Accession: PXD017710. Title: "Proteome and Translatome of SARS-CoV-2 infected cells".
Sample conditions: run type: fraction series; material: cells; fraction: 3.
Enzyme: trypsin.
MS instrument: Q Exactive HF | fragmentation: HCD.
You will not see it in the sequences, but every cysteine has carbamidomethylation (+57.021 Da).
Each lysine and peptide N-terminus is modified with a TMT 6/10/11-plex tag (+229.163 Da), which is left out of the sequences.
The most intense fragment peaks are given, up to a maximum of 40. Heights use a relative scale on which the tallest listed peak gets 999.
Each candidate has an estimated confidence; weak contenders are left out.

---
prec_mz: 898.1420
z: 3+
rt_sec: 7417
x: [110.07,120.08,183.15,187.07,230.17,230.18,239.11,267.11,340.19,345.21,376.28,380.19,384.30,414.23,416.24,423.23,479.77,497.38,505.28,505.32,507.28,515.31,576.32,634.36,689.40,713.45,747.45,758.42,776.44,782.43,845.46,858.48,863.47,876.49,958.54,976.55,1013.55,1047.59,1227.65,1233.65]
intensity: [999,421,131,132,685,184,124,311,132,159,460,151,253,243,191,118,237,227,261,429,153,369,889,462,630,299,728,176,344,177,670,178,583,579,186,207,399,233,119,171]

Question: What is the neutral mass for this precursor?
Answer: Neutral mass: 2691.404 Da; formula: (m/z − 1.00728) × 3.

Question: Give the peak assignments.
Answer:
y1 +K 376.28
y2 +E 505.32
y3 +E 634.36
y4 +L 747.45
y5 +E 876.49
y6 +H 1013.55
y6++ 507.28
b3 +SST 505.28
b4 +A 576.32
b5 +I 689.40
b6 +S 776.44
b7 +S 863.47
b8 +I 976.55
b9 +A 1047.59
b11 +AD 1233.65
y5-H2O 858.48
b6-H2O 758.42
b7-H2O 845.46
b8-H2O 958.54
int. AD 187.07
int. HE-CO 239.11
int. HE 267.11
int. LHE 380.19
Imm-H 110.07
Imm-F 120.08
intact tag 230.17

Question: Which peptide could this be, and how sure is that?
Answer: SSTAISSIAADGEFLHELEEK (confidence 0.99)

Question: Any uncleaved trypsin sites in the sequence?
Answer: No, none.

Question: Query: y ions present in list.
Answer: y1, y2, y3, y4, y5 and y6.

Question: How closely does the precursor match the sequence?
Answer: The calculated m/z equals 898.1409; accordingly, the error equals +1.2 ppm.

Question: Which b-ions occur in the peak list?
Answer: b3, b4, b5, b6, b7, b8, b9 and b11.